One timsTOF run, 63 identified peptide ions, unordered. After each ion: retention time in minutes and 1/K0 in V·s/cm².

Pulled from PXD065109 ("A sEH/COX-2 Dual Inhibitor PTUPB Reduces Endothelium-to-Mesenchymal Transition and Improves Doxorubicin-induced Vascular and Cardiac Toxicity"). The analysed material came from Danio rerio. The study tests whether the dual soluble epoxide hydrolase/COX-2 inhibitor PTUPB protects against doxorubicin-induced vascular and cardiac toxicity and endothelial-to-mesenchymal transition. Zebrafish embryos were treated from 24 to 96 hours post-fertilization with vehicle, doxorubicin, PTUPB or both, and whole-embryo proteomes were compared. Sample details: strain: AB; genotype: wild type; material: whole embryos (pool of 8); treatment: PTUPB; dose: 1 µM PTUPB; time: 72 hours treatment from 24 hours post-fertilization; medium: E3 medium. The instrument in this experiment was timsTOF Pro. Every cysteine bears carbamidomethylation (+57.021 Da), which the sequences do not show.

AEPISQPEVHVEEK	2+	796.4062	57.9	1.050
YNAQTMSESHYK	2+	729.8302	21.9	0.984
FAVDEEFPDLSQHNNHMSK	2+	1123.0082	68.1	1.188
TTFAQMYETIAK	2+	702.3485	67.3	0.953
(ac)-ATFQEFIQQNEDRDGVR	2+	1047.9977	64.9	1.212
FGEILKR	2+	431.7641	27.8	0.773
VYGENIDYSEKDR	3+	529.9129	57.8	0.808
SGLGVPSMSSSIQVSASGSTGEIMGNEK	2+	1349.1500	57.5	1.260
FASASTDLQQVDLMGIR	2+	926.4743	65.3	1.091
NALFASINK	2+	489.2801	36.0	0.791
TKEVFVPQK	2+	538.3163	24.1	0.835
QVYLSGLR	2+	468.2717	33.3	0.811
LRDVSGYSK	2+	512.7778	20.0	0.830
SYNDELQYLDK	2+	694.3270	53.4	0.947
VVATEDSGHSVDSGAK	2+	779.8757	19.1	1.031
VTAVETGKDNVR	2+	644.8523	20.0	0.940
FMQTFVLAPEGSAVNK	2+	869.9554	66.6	1.044
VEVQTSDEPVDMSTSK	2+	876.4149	40.6	1.041
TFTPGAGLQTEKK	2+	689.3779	26.7	0.957
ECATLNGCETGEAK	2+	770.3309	21.8	0.970
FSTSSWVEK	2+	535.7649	55.0	0.817
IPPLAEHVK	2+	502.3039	27.2	0.832
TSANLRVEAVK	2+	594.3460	24.9	0.882
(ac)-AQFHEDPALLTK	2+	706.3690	56.8	0.964
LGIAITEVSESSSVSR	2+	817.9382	58.2	1.030
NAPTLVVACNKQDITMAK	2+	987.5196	63.7	1.233
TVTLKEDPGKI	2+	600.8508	28.6	0.892
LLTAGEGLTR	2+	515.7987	31.1	0.819
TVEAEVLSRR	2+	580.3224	62.8	0.885
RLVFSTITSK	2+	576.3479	34.0	0.863
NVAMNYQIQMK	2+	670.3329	54.1	0.942
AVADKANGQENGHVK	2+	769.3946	16.2	0.974
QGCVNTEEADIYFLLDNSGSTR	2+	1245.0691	66.2	1.259
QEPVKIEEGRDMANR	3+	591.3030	24.4	0.851
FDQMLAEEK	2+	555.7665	28.8	0.856
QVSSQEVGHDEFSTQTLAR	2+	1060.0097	60.1	1.156
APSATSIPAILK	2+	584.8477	62.2	0.883
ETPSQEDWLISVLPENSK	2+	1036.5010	66.9	1.149
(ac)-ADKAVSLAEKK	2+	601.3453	26.8	0.926
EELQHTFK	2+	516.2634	22.5	0.827
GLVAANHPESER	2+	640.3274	20.7	0.914
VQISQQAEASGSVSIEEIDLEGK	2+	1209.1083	55.5	1.231
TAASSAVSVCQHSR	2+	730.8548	20.6	1.016
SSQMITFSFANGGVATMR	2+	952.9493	66.8	1.104
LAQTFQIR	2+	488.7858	32.8	0.796
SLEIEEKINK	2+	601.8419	28.2	0.905
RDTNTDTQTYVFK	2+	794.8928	27.6	1.000
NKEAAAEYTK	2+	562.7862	16.1	0.873
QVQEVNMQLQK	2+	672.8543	29.0	0.923
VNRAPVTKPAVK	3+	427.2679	19.6	0.784
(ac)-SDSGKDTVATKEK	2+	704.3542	17.1	0.961
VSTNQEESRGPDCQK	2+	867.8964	17.4	1.012
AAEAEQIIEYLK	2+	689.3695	66.4	0.987
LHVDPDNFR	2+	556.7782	29.7	0.850
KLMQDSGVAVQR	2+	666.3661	24.5	0.933
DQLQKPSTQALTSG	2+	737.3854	40.5	0.955
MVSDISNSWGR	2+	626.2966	53.8	0.873
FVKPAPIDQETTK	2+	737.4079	27.1	0.971
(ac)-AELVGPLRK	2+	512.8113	60.2	0.822
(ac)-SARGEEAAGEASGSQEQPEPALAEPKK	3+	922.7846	55.9	1.015
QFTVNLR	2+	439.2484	34.1	0.792
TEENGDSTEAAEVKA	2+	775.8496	22.2	0.960
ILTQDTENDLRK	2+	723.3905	25.3	0.982